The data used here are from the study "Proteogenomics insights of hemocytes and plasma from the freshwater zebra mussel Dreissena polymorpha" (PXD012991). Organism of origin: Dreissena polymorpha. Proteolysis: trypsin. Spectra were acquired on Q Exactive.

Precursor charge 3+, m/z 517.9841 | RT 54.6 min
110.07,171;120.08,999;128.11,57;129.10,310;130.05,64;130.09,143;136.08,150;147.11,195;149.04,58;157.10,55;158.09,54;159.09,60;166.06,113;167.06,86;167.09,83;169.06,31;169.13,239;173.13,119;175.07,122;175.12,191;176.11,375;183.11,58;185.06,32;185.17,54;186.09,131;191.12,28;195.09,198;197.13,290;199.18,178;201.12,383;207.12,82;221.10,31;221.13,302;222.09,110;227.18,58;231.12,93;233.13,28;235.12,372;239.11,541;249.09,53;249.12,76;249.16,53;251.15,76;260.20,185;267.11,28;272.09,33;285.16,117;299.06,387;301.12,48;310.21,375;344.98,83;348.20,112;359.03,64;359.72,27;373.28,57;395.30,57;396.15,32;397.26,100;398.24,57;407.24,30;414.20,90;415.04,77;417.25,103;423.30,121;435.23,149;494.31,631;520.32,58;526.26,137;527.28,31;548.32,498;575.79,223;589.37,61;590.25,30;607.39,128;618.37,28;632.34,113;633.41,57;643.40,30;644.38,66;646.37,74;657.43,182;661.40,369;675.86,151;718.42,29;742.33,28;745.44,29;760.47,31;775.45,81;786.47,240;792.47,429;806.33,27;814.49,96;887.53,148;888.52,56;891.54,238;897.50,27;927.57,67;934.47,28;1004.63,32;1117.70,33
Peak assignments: 110.07 -> H immonium | 129.10 -> y1-H2O | 130.09 -> y1-NH3 | 147.11 -> y1 | 221.10 -> b2-H2O | 239.11 -> b2 | 260.20 -> y2 | 285.16 -> VGQ internal | 310.21 -> PVL internal | 348.20 -> LPH internal | 359.72 -> y6-NH3 2+ | 397.26 -> y3 | 398.24 -> IVGQ internal | 407.24 -> a4 | 423.30 -> PVLI internal | 435.23 -> b4 | 494.31 -> y4 | 520.32 -> a5 | 548.32 -> b5 | 607.39 -> y5 | 633.41 -> a6 | 643.40 -> b6-H2O | 661.40 -> b6 | 718.42 -> y6-NH3 | 760.47 -> b7 | 775.45 -> y7-NH3 | 792.47 -> y7 | 891.54 -> y8 | 1004.63 -> y9 | 1117.70 -> y10
Possible peptides:
1) THPVLIVGQLPHLK	very strong
Chemical formula: C73H122N20O17; Theoretical neutral mass: 1550.9297 Da; Precursor mass error: +0.5 ppm; Intensity explained: 39%; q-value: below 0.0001; Protein match: Cytosol aminopeptidase domain-containing protein (DPMN_170265, A0A9D4DXI0); Position in protein: 18-31; Taxon: Dreissena polymorpha; Measured neutral mass: 1550.930 Da